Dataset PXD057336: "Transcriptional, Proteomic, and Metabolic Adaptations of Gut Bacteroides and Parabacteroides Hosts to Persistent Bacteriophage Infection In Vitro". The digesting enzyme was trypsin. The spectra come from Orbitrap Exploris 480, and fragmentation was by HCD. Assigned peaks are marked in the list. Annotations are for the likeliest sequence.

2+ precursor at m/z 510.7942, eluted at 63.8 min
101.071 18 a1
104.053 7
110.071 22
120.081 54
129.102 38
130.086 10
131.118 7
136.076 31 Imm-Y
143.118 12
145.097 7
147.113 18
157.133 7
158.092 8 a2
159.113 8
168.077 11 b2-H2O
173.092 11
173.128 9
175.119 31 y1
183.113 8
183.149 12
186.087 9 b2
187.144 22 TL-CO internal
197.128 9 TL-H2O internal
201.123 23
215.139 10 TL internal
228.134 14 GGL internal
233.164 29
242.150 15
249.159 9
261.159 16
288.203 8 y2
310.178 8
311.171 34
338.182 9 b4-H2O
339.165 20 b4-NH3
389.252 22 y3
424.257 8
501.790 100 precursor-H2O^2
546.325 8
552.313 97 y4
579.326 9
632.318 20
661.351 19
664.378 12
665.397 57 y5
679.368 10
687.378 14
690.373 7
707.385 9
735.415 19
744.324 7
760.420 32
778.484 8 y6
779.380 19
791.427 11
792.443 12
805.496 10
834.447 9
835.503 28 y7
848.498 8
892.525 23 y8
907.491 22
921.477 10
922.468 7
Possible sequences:
  QGGLIYTLR (high, 99%)
Modified residues: none
Chemical formula: C46H77N13O13
Error: -2.5 ppm
Bonds covered: 8 of 8
Taxon: Bacteroides intestinalis
Precursor neutral mass: 1019.574 Da